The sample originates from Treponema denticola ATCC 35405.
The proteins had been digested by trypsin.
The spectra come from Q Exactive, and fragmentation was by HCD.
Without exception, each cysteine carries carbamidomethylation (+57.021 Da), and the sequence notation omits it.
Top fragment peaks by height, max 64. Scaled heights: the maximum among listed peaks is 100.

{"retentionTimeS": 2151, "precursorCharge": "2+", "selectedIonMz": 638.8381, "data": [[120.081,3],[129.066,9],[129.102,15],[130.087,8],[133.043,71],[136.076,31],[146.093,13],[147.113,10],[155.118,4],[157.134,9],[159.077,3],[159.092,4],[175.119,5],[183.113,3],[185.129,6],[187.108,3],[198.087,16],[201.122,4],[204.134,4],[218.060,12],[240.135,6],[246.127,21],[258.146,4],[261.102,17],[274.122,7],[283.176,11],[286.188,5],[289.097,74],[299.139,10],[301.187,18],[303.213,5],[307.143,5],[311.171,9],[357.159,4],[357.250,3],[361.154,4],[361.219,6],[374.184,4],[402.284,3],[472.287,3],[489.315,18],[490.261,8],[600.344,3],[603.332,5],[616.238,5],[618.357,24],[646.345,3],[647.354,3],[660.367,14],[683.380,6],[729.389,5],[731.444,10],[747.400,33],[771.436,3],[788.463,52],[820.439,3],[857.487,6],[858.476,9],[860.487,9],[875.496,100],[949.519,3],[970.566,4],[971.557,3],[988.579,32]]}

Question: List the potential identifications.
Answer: AGCLSGIESVRK, 99%

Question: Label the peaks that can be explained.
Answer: 129.066 = b(2), 129.102 = y(1)-18, 130.087 = y(1)-17, 133.043 = immonium C(cam), 147.113 = y(1), 183.113 = int LS-18, 187.108 = int SV, 201.122 = int LS, 218.060 = int GC, 240.135 = int LSG-18, 246.127 = int CL-28, 258.146 = int LSG, 261.102 = a(3), 274.122 = int CL, 286.188 = y(2)-17, 289.097 = b(3), 303.213 = y(2), 361.154 = int CLS, 402.284 = y(3), 472.287 = y(4)-17, 489.315 = y(4), 600.344 = y(5)-18, 618.357 = y(5), 731.444 = y(6), 771.436 = y(7)-17, 788.463 = y(7), 857.487 = y(8)-18, 858.476 = y(8)-17, 875.496 = y(8), 970.566 = y(9)-18, 971.557 = y(9)-17, 988.579 = y(9)

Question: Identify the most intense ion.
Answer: The peak at m/z 875.496 is the ion y(8), which here means the last 8 residues (SGIESVRK), charge 1+.

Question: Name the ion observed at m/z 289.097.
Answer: The annotation at m/z 289.097 is b(3), which stands for the first 3 residues (AGC), charge 1+.